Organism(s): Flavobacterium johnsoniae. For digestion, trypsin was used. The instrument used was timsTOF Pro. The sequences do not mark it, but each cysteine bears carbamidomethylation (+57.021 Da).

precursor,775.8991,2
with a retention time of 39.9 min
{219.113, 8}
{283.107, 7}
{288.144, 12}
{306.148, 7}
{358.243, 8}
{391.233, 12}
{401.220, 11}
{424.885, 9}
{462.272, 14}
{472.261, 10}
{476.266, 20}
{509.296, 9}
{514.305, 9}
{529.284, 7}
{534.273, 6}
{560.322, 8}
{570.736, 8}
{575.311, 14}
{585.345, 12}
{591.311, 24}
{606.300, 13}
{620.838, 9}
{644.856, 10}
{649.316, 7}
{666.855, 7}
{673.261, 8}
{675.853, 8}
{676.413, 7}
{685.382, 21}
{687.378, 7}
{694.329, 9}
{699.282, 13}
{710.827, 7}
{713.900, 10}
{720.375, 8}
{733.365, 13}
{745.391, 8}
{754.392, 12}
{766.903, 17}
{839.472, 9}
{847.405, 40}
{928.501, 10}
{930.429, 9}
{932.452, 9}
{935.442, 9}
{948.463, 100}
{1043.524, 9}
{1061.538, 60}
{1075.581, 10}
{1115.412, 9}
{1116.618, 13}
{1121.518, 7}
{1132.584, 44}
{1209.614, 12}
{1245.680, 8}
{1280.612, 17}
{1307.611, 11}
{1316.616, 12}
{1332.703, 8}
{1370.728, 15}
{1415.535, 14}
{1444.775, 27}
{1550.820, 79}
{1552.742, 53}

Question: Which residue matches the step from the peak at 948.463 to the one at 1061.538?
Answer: Observed 113.075, residue mass 113.084, matched to leucine or isoleucine (L/I).

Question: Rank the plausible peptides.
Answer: {"FASIALTNQEGMLR": 0.99}

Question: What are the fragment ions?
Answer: 219.113 [b2] | 306.148 [b3] | 401.220 [b4-H2O] | 472.261 [b5-H2O] | 476.266 [y4] | 585.345 [b6-H2O] | 666.855 [y12++] | 733.365 [y6] | 766.903 [prec-H2O++] | 847.405 [y7] | 928.501 [b9-H2O] | 930.429 [y8-H2O] | 948.463 [y8] | 1043.524 [y9-H2O] | 1061.538 [y9] | 1132.584 [b11] | 1245.680 [y11] | 1332.703 [y12]

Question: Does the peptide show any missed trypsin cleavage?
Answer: No missed cleavages.

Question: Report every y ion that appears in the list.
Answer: y4, y6, y7, y8, y9, y11 and y12.

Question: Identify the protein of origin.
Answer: TonB-linked outer membrane protein, SusC/RagA family (SAMN05444388_102376, A0A1M5J463), residues 355 to 368; the same sequence is also encoded elsewhere (other genes: 1).

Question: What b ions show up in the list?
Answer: b2, b3 and b11.